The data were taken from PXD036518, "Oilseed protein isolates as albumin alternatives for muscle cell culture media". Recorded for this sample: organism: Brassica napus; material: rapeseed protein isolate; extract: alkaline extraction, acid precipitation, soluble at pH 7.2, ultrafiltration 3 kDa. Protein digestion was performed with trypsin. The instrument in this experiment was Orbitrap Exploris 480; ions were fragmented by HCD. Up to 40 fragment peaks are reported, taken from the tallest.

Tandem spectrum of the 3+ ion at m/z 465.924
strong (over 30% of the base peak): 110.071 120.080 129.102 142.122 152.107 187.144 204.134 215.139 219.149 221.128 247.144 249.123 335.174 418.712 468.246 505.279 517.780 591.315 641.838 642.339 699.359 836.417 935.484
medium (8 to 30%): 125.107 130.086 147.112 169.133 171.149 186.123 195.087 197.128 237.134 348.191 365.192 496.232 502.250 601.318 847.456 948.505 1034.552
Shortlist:
1. LTFVVHGHGLMGK (secure)
Elemental formula: C64H102N18O15S
Share of listed intensity explained: 88%
Cleavages seen: 12 of 12
Fragment assignments: 147.112 = y1, 204.134 = y2, 335.174 = y3, 505.279 = y5, 642.339 = y6, 699.359 = y7, 836.417 = y8, 418.712 = y8++, 935.484 = y9, 468.246 = y9++, 1034.552 = y10, 517.780 = y10++, 591.315 = y11++, 641.838 = y12++, 215.139 = b2, 948.505 = b9, 129.102 = y1-H2O, 130.086 = y1-NH3, 186.123 = y2-H2O, 197.128 = b2-H2O, 187.144 = a2, 195.087 = int HG, 219.149 = int FV-CO, 221.128 = int TF-CO, 237.134 = int VH, 247.144 = int FV, 249.123 = int TF, 348.191 = int TFV, 365.192 = int GHGL, 110.071 = immonium H, 120.080 = immonium F